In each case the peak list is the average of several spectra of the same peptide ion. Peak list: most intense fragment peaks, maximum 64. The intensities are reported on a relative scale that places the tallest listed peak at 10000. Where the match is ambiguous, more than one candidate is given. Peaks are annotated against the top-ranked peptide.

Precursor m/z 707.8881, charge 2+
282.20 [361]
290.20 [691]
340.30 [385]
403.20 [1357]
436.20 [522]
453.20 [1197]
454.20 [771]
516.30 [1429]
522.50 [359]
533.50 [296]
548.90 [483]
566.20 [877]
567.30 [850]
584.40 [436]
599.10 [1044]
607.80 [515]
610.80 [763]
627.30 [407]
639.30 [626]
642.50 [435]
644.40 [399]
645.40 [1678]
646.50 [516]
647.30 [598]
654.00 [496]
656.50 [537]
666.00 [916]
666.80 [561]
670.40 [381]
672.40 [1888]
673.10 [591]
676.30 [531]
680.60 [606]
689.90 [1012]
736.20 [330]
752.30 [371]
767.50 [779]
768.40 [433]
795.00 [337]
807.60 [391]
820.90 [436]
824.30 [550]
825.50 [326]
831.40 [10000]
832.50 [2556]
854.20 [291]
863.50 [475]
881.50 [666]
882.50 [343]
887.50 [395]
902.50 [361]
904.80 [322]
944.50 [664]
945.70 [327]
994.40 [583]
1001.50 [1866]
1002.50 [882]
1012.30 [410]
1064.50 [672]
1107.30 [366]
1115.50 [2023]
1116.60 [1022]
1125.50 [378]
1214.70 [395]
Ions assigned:
290.20 y2
403.20 y3
516.30 y4
645.40 y5
831.40 y6
944.50 y7
1001.50 y8
1115.50 y9
1214.70 y10
607.80 y10^2
584.40 b6
627.30 y5-H2O
282.20 b3-H2O
453.20 b5-H2O
566.20 b6-H2O
752.30 b7-H2O
881.50 b8-H2O
646.50 y5 isotope
832.50 y6 isotope
1002.50 y8 isotope
1116.60 y9 isotope
Assignment: LSVNGIWEIIDR, probability 99%
Calculated mass: 1413.7616 Da
Backbone bonds with an ion: 9 of 11
Organism: Schizosaccharomyces pombe
Order taken from the database: L1-S2, D11-R12

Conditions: Organism(s): Schizosaccharomyces pombe. Fragmentation: CID. Fragments were measured at unit resolution, so match them within 0.5 m/z.